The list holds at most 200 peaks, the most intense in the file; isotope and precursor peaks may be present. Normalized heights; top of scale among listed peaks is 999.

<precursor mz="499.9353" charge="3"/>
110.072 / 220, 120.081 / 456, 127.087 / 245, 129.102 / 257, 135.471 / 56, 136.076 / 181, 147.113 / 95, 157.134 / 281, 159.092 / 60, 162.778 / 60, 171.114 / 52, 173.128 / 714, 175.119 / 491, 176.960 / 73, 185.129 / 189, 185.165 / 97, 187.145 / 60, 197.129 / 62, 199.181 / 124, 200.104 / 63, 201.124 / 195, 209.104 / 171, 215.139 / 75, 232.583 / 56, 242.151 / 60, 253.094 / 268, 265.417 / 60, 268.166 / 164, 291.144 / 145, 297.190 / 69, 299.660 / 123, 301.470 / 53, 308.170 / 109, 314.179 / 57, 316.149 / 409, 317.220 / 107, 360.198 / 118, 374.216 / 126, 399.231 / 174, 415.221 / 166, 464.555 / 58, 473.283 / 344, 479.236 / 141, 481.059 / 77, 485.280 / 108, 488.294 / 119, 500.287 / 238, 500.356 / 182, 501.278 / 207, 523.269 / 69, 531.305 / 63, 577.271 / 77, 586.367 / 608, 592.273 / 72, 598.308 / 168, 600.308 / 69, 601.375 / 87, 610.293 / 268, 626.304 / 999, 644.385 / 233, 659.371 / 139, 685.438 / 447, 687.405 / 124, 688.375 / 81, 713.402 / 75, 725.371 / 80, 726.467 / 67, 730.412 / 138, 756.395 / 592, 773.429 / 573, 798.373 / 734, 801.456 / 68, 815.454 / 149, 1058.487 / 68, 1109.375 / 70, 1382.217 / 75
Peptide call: AHVGNFVELK(carb)NAR
Assignment confidence: 90%
Alternative assignments: none found
Modifications: carbamylation on K10
Chemical formula: C65H104N22O19
Calculated mass: 1496.7848 Da
Error: -0.5 ppm
Bonds covered: 9 of 12
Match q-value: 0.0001
Organism: Pseudomonas aeruginosa
Explained peaks:
imm H: 110.072
imm F: 120.081
y1: 175.119
b2: 209.104
b3: 308.170
y5-NH3²⁺: 314.179
y3: 360.198
b5: 479.236
y4: 531.305
a6: 598.308
b6: 626.304
y5: 644.385
b7: 725.371
y6-NH3: 756.395
y6: 773.429

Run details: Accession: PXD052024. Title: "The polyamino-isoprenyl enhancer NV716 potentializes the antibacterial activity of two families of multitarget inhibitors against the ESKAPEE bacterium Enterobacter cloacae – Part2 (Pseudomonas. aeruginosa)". The sample originates from Pseudomonas aeruginosa BWHPSA046. Sample conditions: strain: PAO1; material: total cell lysate; extract: streptavidin enrichment of desthiobiotin-clicked proteins. The digestion used trypsin. Instrument used: Q Exactive Plus. The peak lists were processed by MaxQuant, which moves fragments of known charge to their 1+ m/z.